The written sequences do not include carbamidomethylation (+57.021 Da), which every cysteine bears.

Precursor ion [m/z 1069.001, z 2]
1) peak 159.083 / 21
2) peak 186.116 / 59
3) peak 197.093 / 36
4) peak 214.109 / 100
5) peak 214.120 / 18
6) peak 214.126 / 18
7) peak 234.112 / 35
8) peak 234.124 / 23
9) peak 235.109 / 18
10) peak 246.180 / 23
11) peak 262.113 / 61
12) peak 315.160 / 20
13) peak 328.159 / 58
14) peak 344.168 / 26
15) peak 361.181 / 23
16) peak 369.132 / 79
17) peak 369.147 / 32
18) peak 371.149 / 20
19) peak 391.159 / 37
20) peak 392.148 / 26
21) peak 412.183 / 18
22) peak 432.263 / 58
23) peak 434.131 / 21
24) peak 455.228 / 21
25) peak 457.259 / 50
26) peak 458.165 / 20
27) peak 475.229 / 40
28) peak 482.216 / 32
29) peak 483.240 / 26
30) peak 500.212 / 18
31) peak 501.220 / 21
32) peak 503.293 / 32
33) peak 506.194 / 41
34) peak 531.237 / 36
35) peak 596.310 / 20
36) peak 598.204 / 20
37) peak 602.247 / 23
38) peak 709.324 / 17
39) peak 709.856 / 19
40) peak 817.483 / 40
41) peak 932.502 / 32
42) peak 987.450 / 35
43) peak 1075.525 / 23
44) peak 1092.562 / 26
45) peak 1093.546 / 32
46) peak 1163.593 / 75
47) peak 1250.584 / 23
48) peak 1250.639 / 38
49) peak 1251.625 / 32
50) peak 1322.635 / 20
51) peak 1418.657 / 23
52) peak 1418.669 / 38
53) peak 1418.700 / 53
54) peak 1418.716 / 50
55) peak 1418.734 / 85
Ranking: {"NVNFEDPASACDSINAWVK": 0.99}
Modified residues: only the fixed ones | Chemical formula: C92H137N25O32S | Theoretical neutral mass: 2135.9582 Da | Share of listed intensity explained: 19% | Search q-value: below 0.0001 | Observed mass: 2135.987 Da | Order not shown by the fragments: N1-V2, E5-D6, P7-A8, S9-C11, D12-N15, V18-K19
Fragment matches:
1) peak 159.083 / 21 <unassigned>
2) peak 186.116 / 59 <unassigned>
3) peak 197.093 / 36 <b2-17>
4) peak 214.109 / 100 <unassigned>
5) peak 214.120 / 18 <b2>
6) peak 214.126 / 18 <unassigned>
7) peak 234.112 / 35 <unassigned>
8) peak 234.124 / 23 <unassigned>
9) peak 235.109 / 18 <unassigned>
10) peak 246.180 / 23 <y2>
11) peak 262.113 / 61 <unassigned>
12) peak 315.160 / 20 <unassigned>
13) peak 328.159 / 58 <b3>
14) peak 344.168 / 26 <unassigned>
15) peak 361.181 / 23 <unassigned>
16) peak 369.132 / 79 <unassigned>
17) peak 369.147 / 32 <unassigned>
18) peak 371.149 / 20 <unassigned>
19) peak 391.159 / 37 <unassigned>
20) peak 392.148 / 26 <unassigned>
21) peak 412.183 / 18 <unassigned>
22) peak 432.263 / 58 <y3>
23) peak 434.131 / 21 <unassigned>
24) peak 455.228 / 21 <unassigned>
25) peak 457.259 / 50 <unassigned>
26) peak 458.165 / 20 <unassigned>
27) peak 475.229 / 40 <b4>
28) peak 482.216 / 32 <unassigned>
29) peak 483.240 / 26 <unassigned>
30) peak 500.212 / 18 <unassigned>
31) peak 501.220 / 21 <unassigned>
32) peak 503.293 / 32 <y4>
33) peak 506.194 / 41 <unassigned>
34) peak 531.237 / 36 <unassigned>
35) peak 596.310 / 20 <unassigned>
36) peak 598.204 / 20 <unassigned>
37) peak 602.247 / 23 <unassigned>
38) peak 709.324 / 17 <unassigned>
39) peak 709.856 / 19 <unassigned>
40) peak 817.483 / 40 <unassigned>
41) peak 932.502 / 32 <y8>
42) peak 987.450 / 35 <unassigned>
43) peak 1075.525 / 23 <unassigned>
44) peak 1092.562 / 26 <unassigned>
45) peak 1093.546 / 32 <unassigned>
46) peak 1163.593 / 75 <unassigned>
47) peak 1250.584 / 23 <y11>
48) peak 1250.639 / 38 <unassigned>
49) peak 1251.625 / 32 <unassigned>
50) peak 1322.635 / 20 <unassigned>
51) peak 1418.657 / 23 <unassigned>
52) peak 1418.669 / 38 <y13>
53) peak 1418.700 / 53 <unassigned>
54) peak 1418.716 / 50 <unassigned>
55) peak 1418.734 / 85 <unassigned>

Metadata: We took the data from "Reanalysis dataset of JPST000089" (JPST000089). Organism: Homo sapiens. Sample conditions: strain: TIG-120; material: dermal fibroblast cells. Proteolysis was carried out with trypsin. The peptides were measured on TripleTOF 5600.